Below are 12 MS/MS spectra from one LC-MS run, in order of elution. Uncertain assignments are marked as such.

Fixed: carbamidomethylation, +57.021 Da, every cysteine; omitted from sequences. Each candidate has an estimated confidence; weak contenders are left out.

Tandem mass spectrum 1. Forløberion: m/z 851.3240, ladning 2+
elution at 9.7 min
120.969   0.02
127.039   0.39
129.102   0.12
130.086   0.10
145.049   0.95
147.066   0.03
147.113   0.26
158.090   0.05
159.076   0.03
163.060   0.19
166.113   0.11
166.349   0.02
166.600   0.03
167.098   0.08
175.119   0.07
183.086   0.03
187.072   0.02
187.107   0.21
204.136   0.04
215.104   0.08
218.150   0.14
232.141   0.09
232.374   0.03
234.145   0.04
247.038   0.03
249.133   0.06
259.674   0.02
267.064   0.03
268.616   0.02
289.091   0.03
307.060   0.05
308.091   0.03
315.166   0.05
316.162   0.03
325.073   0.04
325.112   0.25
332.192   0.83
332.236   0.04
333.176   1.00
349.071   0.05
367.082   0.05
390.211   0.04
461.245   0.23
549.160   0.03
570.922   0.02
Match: no confident match

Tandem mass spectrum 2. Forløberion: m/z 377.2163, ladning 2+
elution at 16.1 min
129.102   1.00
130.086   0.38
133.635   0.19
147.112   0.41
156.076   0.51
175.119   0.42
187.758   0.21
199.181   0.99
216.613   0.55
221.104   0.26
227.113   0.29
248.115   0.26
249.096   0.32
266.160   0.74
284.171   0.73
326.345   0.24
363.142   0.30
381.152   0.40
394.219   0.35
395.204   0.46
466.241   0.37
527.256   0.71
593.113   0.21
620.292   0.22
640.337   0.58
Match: IGIEGHK - 0.60 or another sequence or form - 0.40
Labelled peaks:
m/z 129.102: y1-H2O
m/z 266.160: y2-H2O
m/z 284.171: y2
m/z 640.337: y6
m/z 147.112: y1
m/z 130.086: y1-NH3

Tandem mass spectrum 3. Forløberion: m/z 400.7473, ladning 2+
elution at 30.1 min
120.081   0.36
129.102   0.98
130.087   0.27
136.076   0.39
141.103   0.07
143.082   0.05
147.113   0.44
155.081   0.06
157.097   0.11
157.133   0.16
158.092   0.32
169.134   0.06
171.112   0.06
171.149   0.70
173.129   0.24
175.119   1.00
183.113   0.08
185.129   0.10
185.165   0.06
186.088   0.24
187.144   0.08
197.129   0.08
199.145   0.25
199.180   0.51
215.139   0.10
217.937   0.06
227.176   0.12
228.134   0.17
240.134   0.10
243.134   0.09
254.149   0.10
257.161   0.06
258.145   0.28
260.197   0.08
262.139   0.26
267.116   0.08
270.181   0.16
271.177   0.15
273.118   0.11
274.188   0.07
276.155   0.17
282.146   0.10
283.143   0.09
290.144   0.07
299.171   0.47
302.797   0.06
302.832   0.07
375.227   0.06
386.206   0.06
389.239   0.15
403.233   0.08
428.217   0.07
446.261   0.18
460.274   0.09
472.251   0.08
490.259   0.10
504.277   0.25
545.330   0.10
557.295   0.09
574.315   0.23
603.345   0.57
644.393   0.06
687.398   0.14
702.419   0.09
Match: LLNALEK - 0.95
Labelled peaks:
m/z 129.102: y1-H2O
m/z 199.180: a2
m/z 299.171: internal LNA
m/z 147.113: y1
m/z 258.145: y2-H2O
m/z 130.087: y1-NH3
m/z 574.315: y5
m/z 276.155: y2
m/z 389.239: y3
m/z 687.398: y6
m/z 227.176: b2
m/z 460.274: y4
m/z 557.295: y5-NH3

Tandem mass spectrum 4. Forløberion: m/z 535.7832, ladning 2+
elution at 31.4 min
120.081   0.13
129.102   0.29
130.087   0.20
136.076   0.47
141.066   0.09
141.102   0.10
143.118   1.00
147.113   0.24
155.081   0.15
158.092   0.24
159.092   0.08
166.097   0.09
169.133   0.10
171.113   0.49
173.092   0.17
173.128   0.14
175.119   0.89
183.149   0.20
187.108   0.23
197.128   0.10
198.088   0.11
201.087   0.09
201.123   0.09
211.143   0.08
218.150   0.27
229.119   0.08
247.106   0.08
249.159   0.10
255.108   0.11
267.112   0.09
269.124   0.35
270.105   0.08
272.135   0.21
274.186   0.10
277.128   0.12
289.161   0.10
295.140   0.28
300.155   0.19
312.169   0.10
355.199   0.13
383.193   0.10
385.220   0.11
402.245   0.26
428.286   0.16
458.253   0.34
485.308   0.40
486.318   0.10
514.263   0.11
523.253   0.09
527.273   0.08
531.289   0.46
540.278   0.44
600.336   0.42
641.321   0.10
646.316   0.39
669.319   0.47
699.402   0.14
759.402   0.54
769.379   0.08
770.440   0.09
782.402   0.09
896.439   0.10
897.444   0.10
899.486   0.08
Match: unknown

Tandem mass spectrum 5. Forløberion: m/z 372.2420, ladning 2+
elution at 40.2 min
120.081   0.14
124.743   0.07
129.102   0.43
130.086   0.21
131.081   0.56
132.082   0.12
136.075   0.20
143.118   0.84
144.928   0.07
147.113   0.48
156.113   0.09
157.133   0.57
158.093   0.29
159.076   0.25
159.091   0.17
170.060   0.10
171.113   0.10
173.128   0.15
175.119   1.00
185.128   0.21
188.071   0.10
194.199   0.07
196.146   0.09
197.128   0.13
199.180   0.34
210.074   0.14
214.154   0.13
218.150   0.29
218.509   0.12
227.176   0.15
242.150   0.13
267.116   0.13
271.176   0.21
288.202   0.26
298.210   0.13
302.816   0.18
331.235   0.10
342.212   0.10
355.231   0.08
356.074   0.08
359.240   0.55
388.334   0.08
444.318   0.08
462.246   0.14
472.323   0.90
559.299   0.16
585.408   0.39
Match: SAIIALR - 0.90
Labelled peaks:
m/z 175.119: y1
m/z 472.323: y4
m/z 131.081: a2
m/z 359.240: y3
m/z 585.408: y5
m/z 158.093: y1-NH3
m/z 288.202: y2
m/z 159.076: b2
m/z 271.176: y2-NH3
m/z 298.210: internal AII
m/z 342.212: y3-NH3

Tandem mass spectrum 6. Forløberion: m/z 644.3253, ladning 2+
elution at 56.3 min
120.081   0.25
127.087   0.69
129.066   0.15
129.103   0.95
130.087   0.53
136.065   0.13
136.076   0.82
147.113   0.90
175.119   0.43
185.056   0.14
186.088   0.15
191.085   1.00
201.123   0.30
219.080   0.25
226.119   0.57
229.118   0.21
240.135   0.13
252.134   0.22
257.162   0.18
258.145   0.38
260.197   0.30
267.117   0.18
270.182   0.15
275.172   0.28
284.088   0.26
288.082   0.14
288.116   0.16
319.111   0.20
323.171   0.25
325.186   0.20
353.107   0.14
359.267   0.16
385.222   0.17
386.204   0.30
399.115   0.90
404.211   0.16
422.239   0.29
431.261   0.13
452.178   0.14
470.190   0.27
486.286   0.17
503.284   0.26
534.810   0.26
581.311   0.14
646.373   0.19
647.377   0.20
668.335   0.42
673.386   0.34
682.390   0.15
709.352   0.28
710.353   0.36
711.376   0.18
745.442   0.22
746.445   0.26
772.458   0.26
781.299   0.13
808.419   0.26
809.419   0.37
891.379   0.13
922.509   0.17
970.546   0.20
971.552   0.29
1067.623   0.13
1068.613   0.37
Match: unknown

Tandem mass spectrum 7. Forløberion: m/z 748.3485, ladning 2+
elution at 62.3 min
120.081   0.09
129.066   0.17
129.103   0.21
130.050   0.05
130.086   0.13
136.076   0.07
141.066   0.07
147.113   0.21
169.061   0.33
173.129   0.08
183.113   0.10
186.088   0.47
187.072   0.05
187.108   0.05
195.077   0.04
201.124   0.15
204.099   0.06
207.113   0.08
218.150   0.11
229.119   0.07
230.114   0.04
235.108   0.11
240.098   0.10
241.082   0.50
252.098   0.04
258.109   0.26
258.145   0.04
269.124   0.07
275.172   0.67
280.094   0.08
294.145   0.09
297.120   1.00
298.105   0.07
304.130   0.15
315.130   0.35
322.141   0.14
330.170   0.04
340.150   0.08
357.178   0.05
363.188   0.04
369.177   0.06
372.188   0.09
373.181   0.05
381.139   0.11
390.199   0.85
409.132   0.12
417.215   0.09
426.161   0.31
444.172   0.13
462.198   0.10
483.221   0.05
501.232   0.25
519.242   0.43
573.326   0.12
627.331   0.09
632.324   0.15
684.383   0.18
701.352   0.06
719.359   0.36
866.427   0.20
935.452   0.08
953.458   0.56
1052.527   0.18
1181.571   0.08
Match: no confident match

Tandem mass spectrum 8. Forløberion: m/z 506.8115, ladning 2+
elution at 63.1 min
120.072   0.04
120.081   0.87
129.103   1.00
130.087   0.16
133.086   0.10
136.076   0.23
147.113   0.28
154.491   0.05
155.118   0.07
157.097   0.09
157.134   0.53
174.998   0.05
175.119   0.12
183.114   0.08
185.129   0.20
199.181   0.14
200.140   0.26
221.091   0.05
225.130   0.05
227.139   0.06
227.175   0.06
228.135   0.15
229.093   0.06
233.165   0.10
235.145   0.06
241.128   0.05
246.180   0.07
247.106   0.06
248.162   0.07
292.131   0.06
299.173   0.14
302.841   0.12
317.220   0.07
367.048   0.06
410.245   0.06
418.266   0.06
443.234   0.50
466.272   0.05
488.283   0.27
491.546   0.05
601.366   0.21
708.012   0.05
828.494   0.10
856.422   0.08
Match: AINIIGNGLK - 0.90
Labelled peaks:
m/z 129.103: y1-H2O
m/z 157.134: a2
m/z 147.113: y1
m/z 488.283: y5
m/z 601.366: y6
m/z 185.129: b2
m/z 130.087: y1-NH3
m/z 299.173: b3
m/z 828.494: y8
m/z 317.220: y3
m/z 229.093: internal GNG

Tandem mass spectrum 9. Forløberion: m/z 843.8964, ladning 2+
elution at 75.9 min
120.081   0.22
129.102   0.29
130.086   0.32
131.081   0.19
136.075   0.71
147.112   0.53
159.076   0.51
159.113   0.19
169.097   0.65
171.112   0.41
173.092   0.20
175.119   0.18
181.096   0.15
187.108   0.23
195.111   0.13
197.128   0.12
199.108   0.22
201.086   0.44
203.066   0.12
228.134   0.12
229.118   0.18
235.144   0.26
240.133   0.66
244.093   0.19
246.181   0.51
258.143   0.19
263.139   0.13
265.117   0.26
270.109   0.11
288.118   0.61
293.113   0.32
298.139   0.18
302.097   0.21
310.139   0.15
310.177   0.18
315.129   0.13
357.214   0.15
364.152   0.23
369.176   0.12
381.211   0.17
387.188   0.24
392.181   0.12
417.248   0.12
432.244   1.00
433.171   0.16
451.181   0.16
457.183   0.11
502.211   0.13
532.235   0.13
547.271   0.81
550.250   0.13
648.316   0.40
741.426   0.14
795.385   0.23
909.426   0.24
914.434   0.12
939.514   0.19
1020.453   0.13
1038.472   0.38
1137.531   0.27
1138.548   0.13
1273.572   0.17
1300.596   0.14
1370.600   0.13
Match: unidentified

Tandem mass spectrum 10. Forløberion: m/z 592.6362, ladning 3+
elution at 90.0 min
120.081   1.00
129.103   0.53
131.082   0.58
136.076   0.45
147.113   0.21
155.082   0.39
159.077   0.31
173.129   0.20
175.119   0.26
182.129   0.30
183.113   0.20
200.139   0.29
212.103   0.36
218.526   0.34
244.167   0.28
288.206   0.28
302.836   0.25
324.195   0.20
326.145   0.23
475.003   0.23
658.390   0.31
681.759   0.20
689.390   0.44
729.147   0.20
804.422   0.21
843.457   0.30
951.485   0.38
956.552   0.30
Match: SALDPNNIFDSEGIRK - 0.90
Labelled peaks:
m/z 120.081: immonium F
m/z 131.082: a2
m/z 129.103: y1-H2O
m/z 689.390: y6
m/z 951.485: y8
m/z 212.103: internal PN
m/z 159.077: b2
m/z 200.139: y3-NH3^2+
m/z 244.167: a3
m/z 326.145: internal PNN
m/z 804.422: y7
m/z 147.113: y1

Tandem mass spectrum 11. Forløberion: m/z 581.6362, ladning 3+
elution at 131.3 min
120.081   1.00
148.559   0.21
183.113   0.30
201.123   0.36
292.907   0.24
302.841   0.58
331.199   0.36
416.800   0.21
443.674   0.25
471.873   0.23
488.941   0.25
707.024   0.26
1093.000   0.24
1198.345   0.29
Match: unassigned

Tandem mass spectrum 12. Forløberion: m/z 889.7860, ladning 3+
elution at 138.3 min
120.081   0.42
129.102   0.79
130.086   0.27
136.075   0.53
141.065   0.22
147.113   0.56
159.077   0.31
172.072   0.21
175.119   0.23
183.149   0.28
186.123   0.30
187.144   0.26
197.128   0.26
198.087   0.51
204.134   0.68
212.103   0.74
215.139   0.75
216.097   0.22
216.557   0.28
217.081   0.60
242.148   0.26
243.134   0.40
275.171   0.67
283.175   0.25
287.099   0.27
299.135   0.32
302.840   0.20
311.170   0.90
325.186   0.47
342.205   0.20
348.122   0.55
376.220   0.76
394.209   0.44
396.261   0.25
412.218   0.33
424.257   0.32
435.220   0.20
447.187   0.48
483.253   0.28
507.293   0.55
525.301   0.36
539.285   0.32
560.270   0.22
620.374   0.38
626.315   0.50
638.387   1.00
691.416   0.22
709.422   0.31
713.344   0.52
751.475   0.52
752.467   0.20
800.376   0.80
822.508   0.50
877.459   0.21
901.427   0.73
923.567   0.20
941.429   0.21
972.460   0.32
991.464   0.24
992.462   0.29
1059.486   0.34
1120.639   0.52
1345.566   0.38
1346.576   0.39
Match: unassigned

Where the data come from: Species listed for the study: Candida albicans and Proteus mirabilis HI4320. Conditions of this sample: strain: HI4320; medium: KBM cell culture medium; treatment: none (unconditioned medium); time: 5 h. The protein sample was treated with trypsin for digestion. What were the spectra measured on? Q Exactive HF.